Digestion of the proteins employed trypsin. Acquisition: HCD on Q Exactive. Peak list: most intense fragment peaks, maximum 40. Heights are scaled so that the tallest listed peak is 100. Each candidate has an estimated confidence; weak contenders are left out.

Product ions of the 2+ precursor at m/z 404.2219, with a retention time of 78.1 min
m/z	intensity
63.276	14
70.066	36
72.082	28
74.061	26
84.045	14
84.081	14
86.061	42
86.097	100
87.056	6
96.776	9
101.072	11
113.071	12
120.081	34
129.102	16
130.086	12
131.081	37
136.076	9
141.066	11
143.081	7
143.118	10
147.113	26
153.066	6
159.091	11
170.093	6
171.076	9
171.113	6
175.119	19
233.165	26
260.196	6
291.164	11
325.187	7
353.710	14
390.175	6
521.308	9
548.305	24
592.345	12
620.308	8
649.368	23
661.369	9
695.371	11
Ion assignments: imm. T = 74.061, imm. K-NH3 = 84.081, imm. L/I = 86.097, imm. N = 87.056, imm. F = 120.081, y1-H2O = 129.102, y1-NH3 = 130.086, a1 = 131.081, y1 = 147.113, y2 = 260.196, y6(2+) = 325.187, internal-GANF = 390.175, y4 = 521.308, y5 = 592.345, y6 = 649.368
Call: [Carbamidomethyl]-TGANFLK [85%]
Modified residues: carbamidomethylation on the N-terminus
Molecular formula: C36H58N10O11
Monoisotopic mass: 806.4287 Da
Error: +0.7 ppm
Explained intensity: 48%
Bonds covered: 5 of 6
Measured neutral mass: 806.429 Da
Residues whose order the peaks leave open: N4-F5